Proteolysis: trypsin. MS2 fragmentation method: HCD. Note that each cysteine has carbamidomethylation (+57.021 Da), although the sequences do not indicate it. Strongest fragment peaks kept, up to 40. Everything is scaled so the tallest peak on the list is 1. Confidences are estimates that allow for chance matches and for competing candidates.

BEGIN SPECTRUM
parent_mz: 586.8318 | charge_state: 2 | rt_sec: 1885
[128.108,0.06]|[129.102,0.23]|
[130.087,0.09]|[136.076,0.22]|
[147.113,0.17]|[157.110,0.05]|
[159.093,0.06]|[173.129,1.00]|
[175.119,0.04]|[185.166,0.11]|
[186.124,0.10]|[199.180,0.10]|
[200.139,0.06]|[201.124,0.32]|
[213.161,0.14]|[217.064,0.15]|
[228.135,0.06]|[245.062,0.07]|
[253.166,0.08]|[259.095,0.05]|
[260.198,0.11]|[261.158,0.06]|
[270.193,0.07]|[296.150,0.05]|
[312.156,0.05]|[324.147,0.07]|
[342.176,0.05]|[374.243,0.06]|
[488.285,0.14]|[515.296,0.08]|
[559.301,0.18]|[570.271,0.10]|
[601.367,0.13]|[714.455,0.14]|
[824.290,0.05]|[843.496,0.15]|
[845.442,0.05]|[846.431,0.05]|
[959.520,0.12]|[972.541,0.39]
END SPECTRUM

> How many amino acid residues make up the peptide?
Residues: 10.

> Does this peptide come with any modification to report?
None to report.

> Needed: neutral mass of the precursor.
1171.649 Da, the result of (m/z minus 1.00728) times 2.

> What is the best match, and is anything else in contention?
* TVEELINNLK (prob. 99%)

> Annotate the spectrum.
129.102: y1-H2O
130.087: y1-NH3
147.113: y1
173.129: a2
200.139: internal IN-CO
201.124: b2
228.135: internal IN
259.095: internal EE
260.198: y2
312.156: b3-H2O
342.176: internal INN
374.243: y3
488.285: y4
601.367: y5
714.455: y6
843.496: y7
972.541: y8

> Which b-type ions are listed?
b2.

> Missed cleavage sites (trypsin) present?
The peptide contains none.

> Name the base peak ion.
m/z 173.129: a2, the first 2 residues (TV), charge 1+, minus CO.